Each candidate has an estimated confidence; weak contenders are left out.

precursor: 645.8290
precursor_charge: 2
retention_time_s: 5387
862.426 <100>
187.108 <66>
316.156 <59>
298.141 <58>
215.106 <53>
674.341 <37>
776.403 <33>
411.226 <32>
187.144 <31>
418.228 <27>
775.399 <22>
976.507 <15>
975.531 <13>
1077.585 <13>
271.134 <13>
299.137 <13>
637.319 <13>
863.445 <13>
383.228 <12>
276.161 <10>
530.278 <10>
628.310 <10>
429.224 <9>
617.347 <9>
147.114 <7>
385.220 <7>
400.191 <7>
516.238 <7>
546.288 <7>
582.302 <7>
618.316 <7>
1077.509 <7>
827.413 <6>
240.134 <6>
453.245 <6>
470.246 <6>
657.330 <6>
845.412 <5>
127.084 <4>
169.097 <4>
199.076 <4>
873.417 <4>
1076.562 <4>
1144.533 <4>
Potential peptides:
  DVTLSTGAQAAQ[Deamidated]K, 0.95
Modifications: deamidation on Q12 | Molecular formula: C53H91N15O22 | Calculated monoisotopic mass: 1289.6463 Da | Share of listed intensity explained: 65% | Cleavages seen: 8 of 12 | Stretches of unproven order: D1-V2, T6-G7, A10-Q12
Peak assignments: 147.114 y1, 187.108 a2, 215.106 b2, 298.141 b3-H2O, 316.156 b3, 411.226 b4-H2O, 418.228 y4, 530.278 y11-NH3(2+), 546.288 y5, 637.319 parent-NH3(2+), 657.330 y7-NH3, 674.341 b7, 775.399 y8, 845.412 y9-NH3, 862.426 y9, 873.417 b9, 1076.562 y11, 1144.533 b12

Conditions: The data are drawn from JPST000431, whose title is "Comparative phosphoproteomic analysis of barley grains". The study asks how abscisic acid signalling through protein phosphorylation changes during after-ripening, when barley seed dormancy is lost. Phosphoproteomes of embryos from barley grains were compared. Sample conditions: organism: Hordeum vulgare; material: seed embryo; extract: phosphopeptide enrichment (HAMMOC). Digest: trypsin. Data were collected on TripleTOF 5600.